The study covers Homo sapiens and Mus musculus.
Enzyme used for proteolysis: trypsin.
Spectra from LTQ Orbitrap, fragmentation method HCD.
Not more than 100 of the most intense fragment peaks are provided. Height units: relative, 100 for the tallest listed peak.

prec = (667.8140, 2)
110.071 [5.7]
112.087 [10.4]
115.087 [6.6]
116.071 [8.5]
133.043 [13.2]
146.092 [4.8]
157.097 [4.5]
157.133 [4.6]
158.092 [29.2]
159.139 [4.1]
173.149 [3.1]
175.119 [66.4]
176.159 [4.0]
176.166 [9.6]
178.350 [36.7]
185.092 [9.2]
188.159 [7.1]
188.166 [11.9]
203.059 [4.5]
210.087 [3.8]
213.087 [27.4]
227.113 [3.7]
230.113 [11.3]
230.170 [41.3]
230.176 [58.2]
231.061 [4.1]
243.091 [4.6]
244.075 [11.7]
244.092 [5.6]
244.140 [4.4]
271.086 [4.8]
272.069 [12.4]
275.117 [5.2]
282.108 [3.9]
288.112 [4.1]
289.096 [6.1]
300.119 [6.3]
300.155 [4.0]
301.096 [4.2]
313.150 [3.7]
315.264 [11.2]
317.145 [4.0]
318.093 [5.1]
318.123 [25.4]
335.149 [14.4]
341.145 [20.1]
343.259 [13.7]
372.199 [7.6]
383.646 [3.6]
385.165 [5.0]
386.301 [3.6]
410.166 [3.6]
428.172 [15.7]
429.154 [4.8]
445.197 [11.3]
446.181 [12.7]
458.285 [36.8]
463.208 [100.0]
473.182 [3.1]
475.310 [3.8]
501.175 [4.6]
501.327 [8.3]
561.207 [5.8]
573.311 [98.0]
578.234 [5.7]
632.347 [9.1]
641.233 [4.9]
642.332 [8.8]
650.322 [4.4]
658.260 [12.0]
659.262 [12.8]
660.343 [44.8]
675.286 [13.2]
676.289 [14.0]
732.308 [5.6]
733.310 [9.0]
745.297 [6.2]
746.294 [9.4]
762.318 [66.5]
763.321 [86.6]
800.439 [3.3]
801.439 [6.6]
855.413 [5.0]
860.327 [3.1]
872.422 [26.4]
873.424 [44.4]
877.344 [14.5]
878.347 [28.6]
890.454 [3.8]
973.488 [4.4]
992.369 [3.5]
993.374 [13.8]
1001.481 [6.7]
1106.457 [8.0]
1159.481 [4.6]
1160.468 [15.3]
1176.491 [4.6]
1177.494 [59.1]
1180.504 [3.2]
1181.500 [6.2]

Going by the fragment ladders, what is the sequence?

A precursor at m/z 667.8140 with charge 2+ means a neutral mass of 1333.613 Da.

Beginning at water plus a proton (19.018), read the y ions from the C-terminus:
y1 175.119: +156.101 = R
y2 335.149: +160.030 = C(+57.02)
y3 463.208: +128.059 = Q
y4 578.234: +115.026 = D
y5 675.286: +97.052 = P
y6 762.318: +87.032 = S
y7 877.344: +115.026 = D
y8 992.369: +115.025 = D
Going from the last y ion to the whole peptide (MH+): 342.25 = L/I with the terminal +229.16

b ladder (N-terminus first), start = proton (1.007):
b1 343.259: +342.252 = L/I with the terminal +229.16
b2 458.285: +115.026 = D
b3 573.311: +115.026 = D
b4 660.343: +87.032 = S
b6 872.422: +212.079 = a gap that fits D + P (order open)
Step from the last b ion to MH+ less water: 444.19 = a gap, left open

The peptide assignment is (+229.16)-LDDSPDQC(+57.02)R, for which the calculated mass is 1333.614 Da. Telling L from I takes more than these masses.

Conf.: 0.99
Peak annotations: 463.21 [y3+], 573.31 [b3+], 762.32 [y6+], 175.12 [y1+], 660.34 [b4+], 230.17 [tag ion], 458.29 [b2+], 158.09 [y1-NH3+], 213.09 [internal-PD], 872.42 [b6+], 318.12 [y2-NH3+], 341.15 [internal-PDQ], 877.34 [y7+], 335.15 [y2+], 343.26 [b1+], 133.04 [immonium C(cam)], 675.29 [y5+], 446.18 [y3-NH3+], 658.26 [y5-NH3+], 445.20 [y3-H2O+], 112.09 [immonium R-NH3], 185.09 [internal-SP], 632.35 [a4+], 642.33 [b4-H2O+], 300.12 [internal-DSP], 745.30 [y6-NH3+], 289.10 [internal-QC(+57.02)], 561.21 [y4-NH3+], 578.23 [y4+], 244.09 [internal-DQ], 318.09 [internal-DDS], 501.18 [internal-PDQC(+57.02)], 157.10 [internal-SP-CO], 231.06 [internal-DD], 282.11 [internal-DSP-H2O], 992.37 [y8+], 860.33 [y7-NH3+]